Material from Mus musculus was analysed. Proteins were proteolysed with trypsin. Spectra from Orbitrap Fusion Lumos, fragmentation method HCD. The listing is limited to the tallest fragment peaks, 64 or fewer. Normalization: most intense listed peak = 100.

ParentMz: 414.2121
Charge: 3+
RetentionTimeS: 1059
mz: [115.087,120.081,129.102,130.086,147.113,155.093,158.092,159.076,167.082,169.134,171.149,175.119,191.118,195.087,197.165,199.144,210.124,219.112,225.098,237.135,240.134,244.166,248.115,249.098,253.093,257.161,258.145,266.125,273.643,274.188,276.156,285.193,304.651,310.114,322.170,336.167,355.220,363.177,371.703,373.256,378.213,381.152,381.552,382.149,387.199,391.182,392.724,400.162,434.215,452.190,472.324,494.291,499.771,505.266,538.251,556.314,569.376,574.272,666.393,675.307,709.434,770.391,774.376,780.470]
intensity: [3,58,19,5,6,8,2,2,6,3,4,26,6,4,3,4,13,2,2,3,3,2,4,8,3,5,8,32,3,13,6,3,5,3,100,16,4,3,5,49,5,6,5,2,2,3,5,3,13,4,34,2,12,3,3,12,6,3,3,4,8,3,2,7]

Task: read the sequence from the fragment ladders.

Precursor m/z 414.2121 at 3+ works out to 1239.614 Da neutral mass.

Beginning at water plus a proton (19.018), read the y ions from the C-terminus:
y1 175.119: +156.101 = R
y2 274.188: +99.069 = V
y3 373.256: +99.068 = V
y4 472.324: +99.068 = V
y5 569.376: +97.052 = P
Difference between MH+ and the last y ion: 671.25 = an unread stretch

Beginning at a proton (1.007), read the b ions from the N-terminus:
b2 266.125: +265.118 = a mass that would fit H + Q
b3 363.177: +97.052 = P
b4 434.215: +71.038 = A

Given the precursor mass, the b ion at 434.215 and the y ion at 569.376 break bonds that are 238.04 apart: an unread stretch

These singly charged ions give only part of the sequence: <265.118>PA<238.04>PVVVR.

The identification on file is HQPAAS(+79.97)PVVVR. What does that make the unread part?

HQ accounts for the 265.118 gap (calc. 265.117).
AS(+79.97) accounts for the 238.04 gap (calc. 238.035).
Its calculated mass is 1239.613 Da, and the precursor gives 1239.614.

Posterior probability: 0.99
Peak annotations: y1+ +R = 175.12, y2+ +V = 274.19, y3+ +V = 373.26, y4+ +V = 472.32, y5+ +P = 569.38, y5++ = 285.19, b2+ +HQ = 266.13, b3+ +P = 363.18, b4+ +A = 434.22, y1-NH3+ = 158.09, y2-NH3+ = 257.16, y7-H3PO4+ = 709.43, y7-H3PO4++ = 355.22, y8-H3PO4+ = 780.47, b2-H2O+ = 248.12, b2-NH3+ = 249.10, b6-H3PO4+ = 574.27, b7-H3PO4++ = 336.17, b8-H3PO4+ = 770.39, precursor-H3PO4+++ = 381.55, int VV-CO = 171.15, int VV = 199.14, int PAA = 240.13
Probable second peptide in the scan: FAAGHDAEGSQSHVHFDEK [z=5] - y1+ = 147.11, b2+ = 219.11, y2+ = 276.16, y3+ = 391.18, y4+ = 538.25, y5+ = 675.31, y6+ = 774.38